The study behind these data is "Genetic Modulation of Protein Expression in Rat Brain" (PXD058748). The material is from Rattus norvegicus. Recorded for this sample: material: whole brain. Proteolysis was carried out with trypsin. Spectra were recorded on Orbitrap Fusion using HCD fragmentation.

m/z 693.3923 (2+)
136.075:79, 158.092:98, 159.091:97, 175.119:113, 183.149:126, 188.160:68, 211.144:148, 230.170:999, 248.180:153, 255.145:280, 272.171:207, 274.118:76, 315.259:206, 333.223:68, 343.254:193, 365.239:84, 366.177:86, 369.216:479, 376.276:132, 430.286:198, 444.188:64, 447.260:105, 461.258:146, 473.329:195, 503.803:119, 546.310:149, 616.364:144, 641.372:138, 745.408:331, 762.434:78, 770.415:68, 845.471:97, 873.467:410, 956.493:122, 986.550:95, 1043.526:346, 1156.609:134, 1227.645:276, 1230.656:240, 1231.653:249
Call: [+229.1629]-LSWEQLQPR (prob. 99%)
Molecular formula: C60[13C]4H101N16[15N]O17
Error: +2.5 ppm
Intensity explained: 58%
Cleavages seen: 8 of 8
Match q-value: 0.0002
Taxon: Rattus norvegicus
Order taken from the database: none
Ions assigned: 230.170: intact tag | 873.467: b_5 | 1043.526: y_8 | 745.408: b_4 | 255.145: y_2-NH3 | 272.171: y_2 | 315.259: a_1 | 430.286: b_2 | 343.254: b_1 | 616.364: b_3 | 641.372: y_5 | 956.493: y_7 | 175.119: y_1 | 158.092: y_1-NH3 | 845.471: a_5 | 159.091: imm(W) | 986.550: b_6 | 274.118: SW internal | 770.415: y_6 | 444.188: WEQ internal